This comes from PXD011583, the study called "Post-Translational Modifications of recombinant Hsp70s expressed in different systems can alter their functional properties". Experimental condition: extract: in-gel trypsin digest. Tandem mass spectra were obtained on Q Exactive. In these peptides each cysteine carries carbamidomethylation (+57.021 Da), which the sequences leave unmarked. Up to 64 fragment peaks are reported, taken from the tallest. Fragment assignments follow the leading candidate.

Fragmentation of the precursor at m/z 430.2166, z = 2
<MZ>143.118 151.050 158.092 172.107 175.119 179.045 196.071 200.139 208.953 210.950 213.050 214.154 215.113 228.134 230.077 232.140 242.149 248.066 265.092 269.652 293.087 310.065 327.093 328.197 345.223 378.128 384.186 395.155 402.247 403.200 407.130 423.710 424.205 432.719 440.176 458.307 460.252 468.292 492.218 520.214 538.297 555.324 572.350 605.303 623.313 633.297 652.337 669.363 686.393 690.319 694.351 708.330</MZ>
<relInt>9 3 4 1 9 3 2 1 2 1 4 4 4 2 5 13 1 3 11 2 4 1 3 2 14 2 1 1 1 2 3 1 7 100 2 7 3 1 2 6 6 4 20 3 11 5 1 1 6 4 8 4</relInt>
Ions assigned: no ion series assigned
Candidate: not identified
Observed mass: 858.419 Da